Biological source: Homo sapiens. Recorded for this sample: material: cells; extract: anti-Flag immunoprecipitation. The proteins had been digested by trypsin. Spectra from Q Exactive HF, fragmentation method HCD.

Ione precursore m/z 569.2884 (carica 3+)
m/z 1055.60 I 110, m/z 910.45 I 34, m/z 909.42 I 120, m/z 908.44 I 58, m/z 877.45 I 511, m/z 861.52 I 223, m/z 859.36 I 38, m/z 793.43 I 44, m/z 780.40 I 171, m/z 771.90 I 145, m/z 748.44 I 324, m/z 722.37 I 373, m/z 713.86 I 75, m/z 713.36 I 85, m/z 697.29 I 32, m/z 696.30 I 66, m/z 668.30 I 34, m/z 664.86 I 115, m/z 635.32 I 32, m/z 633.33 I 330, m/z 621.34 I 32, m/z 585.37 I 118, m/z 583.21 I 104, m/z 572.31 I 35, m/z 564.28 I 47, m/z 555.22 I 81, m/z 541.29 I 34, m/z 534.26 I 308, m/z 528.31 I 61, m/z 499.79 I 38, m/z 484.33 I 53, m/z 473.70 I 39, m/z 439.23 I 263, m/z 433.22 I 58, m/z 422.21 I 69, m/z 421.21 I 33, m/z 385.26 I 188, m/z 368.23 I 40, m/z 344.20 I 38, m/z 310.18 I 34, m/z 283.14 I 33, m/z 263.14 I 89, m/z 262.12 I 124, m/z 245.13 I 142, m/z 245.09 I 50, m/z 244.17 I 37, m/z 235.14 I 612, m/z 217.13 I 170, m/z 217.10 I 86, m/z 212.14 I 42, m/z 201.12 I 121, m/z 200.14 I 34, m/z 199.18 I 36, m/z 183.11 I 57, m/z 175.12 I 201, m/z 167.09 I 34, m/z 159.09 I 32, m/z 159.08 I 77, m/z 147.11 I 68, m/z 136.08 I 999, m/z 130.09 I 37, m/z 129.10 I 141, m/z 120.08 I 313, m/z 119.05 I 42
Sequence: YVDSE(cam)GHLYTVPIR
Probability: 0.80
Next best: YVDSEGH(cam)LYTVPIR (0.05)
Too few site-determining ions to place the modification firmly.
Protein's organism: Homo sapiens; Neutral mass: 1704.843 Da
Explained peaks, assuming the first:
y(1) 175.12
y(3) 385.26
y(4) 484.33
y(5) 585.37
y(6) 748.44
y(7) 861.52
y(8)++ 499.79
y(9) 1055.60
y(9)++ 528.31
y(10)++ 621.34
y(11)++ 664.86
y(12)++ 722.37
y(13)++ 771.90
b(2) 263.14
y(3)-NH3 368.23
y(12)-H2O++ 713.36
y(12)-NH3++ 713.86
b(2)-H2O 245.13
a(2) 235.14
internal-TV-H2O 183.11
internal-TV 201.12
Imm-Y 136.08